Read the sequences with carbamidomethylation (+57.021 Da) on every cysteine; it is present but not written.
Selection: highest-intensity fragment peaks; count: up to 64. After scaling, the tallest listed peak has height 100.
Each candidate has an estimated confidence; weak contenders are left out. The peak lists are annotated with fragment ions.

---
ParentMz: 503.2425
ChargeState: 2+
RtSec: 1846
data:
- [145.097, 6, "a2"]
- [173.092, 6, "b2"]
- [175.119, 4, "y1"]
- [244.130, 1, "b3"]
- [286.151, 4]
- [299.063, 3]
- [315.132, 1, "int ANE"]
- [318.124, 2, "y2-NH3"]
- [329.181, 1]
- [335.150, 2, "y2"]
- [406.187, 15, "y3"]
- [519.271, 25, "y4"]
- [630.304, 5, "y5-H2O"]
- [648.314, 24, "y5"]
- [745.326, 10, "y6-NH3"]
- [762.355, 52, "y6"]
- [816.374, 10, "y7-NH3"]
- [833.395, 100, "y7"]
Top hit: TAANELACR
Match probability: 99%
Modified residues: only the fixed ones | Monoisotopic mass: 1004.4709 Da | Precursor mass error: -0.5 ppm | Cleavages seen: 7 of 8 | Protein's organism: Homo sapiens | Precursor neutral mass: 1004.470 Da | Peptide ends: one end was not made by the enzyme | Order taken from the database: T1-A2

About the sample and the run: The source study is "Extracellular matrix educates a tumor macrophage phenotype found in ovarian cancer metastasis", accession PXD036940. Sample source (organism): Homo sapiens. Decellularized tissue sections; ECM enriched, solubilized in 8 M urea, reduced, alkylated, Lys-C and trypsin digested; label-free nanoUPLC-MS/MS (Orbitrap), Mascot search. Recorded for this sample: clinical group: ovarian cancer metastasis; extract: ECM enrichment, urea solubilization, trypsin digest. Digested with trypsin. Tandem mass spectra were obtained on Q Exactive.